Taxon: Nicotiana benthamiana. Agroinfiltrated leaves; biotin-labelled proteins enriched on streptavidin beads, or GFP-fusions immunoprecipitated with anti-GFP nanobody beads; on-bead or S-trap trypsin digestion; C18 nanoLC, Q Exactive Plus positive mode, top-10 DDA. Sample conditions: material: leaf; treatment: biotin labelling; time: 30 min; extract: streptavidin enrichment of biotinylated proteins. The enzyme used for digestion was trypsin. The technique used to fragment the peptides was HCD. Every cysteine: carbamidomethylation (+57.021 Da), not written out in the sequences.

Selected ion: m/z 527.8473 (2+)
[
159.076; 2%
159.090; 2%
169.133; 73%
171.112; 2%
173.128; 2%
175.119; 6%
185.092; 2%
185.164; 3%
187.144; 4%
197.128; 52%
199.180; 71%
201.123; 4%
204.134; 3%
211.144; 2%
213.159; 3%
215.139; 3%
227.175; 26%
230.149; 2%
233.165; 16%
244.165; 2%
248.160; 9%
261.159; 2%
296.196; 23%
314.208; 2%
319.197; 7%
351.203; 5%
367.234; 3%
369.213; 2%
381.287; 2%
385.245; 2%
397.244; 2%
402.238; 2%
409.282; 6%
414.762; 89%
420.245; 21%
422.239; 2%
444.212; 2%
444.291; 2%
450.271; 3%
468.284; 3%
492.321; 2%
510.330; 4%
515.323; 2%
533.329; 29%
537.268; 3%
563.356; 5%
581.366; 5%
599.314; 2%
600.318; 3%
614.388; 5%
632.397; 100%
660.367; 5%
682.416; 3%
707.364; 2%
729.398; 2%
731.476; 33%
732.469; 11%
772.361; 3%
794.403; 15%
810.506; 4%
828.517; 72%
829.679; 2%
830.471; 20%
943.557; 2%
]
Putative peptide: LLPVVITATK
Chance of being right: 0.99
Mods: none
Elemental formula: C50H91N11O13
Precursor error: +0.3 ppm
Cleavages seen: 6 of 9
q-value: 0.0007
Fragment annotation: 169.133 [internal-PV-CO] | 185.164 [internal-VI-CO] | 187.144 [internal-IT-CO] | 197.128 [internal-PV] | 199.180 [a2] | 211.144 [internal-LP] | 213.159 [internal-VI] | 215.139 [internal-IT] | 227.175 [b2] | 230.149 [y2-H2O] | 248.160 [y2] | 296.196 [internal-PVV] | 314.208 [internal-VIT] | 319.197 [y3] | 385.245 [internal-VITA] | 402.238 [y4-H2O] | 409.282 [internal-LPVV] | 414.762 [y8(2+)] | 420.245 [y4] | 510.330 [internal-PVVIT] | 515.323 [y5-H2O] | 533.329 [y5] | 581.366 [internal-PVVITA] | 614.388 [y6-H2O] | 632.397 [y6] | 810.506 [y8-H2O] | 828.517 [y8]
Further peaks fit a co-eluting peptide: ILVATDLVGR [z=2] - 175.119 [y1] | 444.291 [y4] | 660.367 [y6] | 830.471 [y8] | 943.557 [y9]